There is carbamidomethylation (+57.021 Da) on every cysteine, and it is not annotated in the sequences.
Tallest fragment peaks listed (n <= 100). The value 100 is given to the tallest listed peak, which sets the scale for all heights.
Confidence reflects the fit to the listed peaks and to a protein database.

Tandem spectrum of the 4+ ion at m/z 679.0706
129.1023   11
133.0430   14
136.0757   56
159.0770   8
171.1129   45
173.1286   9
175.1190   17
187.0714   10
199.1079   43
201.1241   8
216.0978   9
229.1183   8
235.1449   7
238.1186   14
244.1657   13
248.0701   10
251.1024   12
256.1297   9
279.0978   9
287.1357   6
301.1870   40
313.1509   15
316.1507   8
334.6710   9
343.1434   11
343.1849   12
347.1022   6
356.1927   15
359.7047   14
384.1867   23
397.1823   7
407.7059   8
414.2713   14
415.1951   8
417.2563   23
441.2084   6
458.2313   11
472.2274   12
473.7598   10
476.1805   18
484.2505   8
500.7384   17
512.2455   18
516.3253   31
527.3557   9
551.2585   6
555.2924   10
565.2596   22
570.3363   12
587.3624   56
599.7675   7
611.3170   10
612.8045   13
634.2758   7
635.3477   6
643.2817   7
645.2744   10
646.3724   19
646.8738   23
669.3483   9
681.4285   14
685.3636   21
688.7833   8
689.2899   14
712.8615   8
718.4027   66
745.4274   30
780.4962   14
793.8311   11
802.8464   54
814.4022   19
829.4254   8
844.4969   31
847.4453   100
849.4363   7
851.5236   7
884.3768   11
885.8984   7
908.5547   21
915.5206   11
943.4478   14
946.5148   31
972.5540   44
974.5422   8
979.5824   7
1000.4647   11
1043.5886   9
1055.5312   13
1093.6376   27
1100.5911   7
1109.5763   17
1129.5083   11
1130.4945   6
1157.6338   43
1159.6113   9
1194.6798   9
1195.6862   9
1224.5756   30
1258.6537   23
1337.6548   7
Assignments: 847.4453 (y7) | 718.4027 (y6) | 587.3624 (y5) | 136.0757 (imm(Y)) | 802.8464 (b14^2+) | 171.1129 (internal AV) | 946.5148 (y8) | 516.3253 (y4) | 417.2563 (y3) | 565.2596 (b10^2+) | 685.3636 (b6) | 814.4022 (b7) | 476.1805 (internal CSID) | 500.7384 (b9^2+) | 175.1190 (y1) | 1109.5763 (y9) | 359.7047 (y6^2+) | 133.0430 (imm(C(cam))) | 943.4478 (b8) | 612.8045 (y10^2+) | 251.1024 (internal DY-CO) | 570.3363 (b5) | 343.1849 (b6^2+) | 472.2274 (b8^2+) | 1000.4647 (b9) | 1129.5083 (b10) | 884.3768 (b15^2+) | 248.0701 (internal CS) | 473.7598 (y8^2+) | 555.2924 (y9^2+) | 645.2744 (b11^2+) | 187.0714 (internal EG) | 669.3483 (y11^2+) | 279.0978 (internal DY) | 173.1286 (internal SI-CO) | 334.6710 (b6-NH3^2+) | 712.8615 (y12^2+) | 316.1507 (internal SID) | 229.1183 (internal ID) | 407.7059 (b7^2+) | 201.1241 (internal SI) | 159.0770 (internal EG-CO) | 347.1022 (internal GEC)
Peptide matches:
1) KLRGDDEEGECSIDYVEMAVNKR (99%)
Mods: only the fixed ones; Formula: C111H181N33O42S2; Monoisotopic mass: 2712.2483 Da; Explained intensity: 52%; Protein's organism: Homo sapiens; Precursor neutral mass: 2712.253 Da

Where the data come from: This sample is of Homo sapiens origin. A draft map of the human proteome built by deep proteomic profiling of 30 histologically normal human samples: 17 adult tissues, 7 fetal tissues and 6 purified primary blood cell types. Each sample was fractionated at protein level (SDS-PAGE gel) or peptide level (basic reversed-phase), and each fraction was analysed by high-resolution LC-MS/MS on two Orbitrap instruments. Recorded for this sample: clinical group: histologically normal; time: fetal; material: liver; extract: basic reversed-phase peptide fractionation; method: basic reversed-phase fractionation, LTQ Orbitrap Elite; fraction: 30. The peptides result from digestion with trypsin. The spectra were recorded with HCD fragmentation.